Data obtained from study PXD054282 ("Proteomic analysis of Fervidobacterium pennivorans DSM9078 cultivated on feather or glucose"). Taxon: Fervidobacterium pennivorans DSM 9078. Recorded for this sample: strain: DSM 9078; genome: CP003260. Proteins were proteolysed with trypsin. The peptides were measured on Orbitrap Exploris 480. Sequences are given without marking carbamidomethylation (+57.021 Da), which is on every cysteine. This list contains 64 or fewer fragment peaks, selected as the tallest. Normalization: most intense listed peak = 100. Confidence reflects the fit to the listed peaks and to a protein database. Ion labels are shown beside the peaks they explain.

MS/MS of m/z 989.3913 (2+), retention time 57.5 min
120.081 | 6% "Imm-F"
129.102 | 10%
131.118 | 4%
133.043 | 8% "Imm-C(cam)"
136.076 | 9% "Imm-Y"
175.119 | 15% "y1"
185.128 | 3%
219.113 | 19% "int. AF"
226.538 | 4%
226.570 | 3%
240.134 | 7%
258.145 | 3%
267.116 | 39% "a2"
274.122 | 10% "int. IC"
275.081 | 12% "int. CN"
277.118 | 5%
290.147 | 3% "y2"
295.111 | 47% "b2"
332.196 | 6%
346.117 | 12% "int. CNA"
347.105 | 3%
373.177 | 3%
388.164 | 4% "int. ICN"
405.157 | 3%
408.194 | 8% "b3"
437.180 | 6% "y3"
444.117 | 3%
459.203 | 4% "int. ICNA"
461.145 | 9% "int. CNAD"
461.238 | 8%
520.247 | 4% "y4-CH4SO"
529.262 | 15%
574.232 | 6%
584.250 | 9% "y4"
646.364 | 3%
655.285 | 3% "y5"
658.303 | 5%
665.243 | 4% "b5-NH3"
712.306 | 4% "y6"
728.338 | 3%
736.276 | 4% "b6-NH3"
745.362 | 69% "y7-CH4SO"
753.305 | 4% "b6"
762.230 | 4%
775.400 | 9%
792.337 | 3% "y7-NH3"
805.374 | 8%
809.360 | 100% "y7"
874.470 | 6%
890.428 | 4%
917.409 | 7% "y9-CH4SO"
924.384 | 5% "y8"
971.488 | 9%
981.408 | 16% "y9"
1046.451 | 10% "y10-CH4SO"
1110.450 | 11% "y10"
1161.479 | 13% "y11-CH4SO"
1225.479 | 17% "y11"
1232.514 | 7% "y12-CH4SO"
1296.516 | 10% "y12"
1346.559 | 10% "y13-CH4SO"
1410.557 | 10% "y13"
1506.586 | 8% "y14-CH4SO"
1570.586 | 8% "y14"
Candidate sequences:
- YMICNADEGDPGAFM[Oxidation]DR (almost certain)
Chemical formula: C81H120N22O30S3
Precursor mass error: -1.1 ppm
Intensity explained: 80%
Bond coverage: 15 of 16
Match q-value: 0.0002
From protein: NADH:ubiquinone oxidoreductase, NADH-binding (51 kD) subunit (Ferpe_1118, H9UCH6)
Protein positions: 192-208
Protein's organism: Fervidobacterium pennivorans
Precursor neutral mass: 1976.768 Da
Stretches of unproven order: Y1-M2